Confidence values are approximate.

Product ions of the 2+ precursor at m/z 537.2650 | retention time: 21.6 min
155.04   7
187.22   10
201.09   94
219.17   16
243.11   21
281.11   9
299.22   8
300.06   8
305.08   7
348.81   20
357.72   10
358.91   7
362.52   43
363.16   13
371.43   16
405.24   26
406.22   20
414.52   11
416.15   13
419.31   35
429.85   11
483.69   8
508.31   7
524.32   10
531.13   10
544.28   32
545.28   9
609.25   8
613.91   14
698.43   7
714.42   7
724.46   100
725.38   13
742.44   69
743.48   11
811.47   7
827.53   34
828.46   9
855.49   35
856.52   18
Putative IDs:
1. RSEGGGPTIEA (confidence 0.90)
Mods: none
Monoisotopic mass: 1072.5149 Da
Precursor mass error: +0.5 ppm
Share of listed intensity explained: 48%
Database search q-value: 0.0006
Precursor neutral mass: 1072.515 Da
Order not shown by the fragments: R1-G6, P7-T8, E10-A11
Fragment ions: b8-H2O (724.46); y2-H2O (201.09); b8 (742.44); b9 (855.49); b6 (544.28); b9 M+1 (856.52); y2 (219.17); b8 M+1 (743.48); b6 M+1 (545.28); a8 (714.42)

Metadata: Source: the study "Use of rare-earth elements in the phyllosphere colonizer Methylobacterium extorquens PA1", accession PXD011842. The sample under study is from Methylorubrum extorquens PA1. Sample details: strain: PA1; material: bacterial cells; setting: in planta (Arabidopsis thaliana phyllosphere). The proteins underwent trypsin digestion. Instrument = Orbitrap Fusion; fragmentation = HCD. Expect fragment mass errors of up to 0.5 m/z.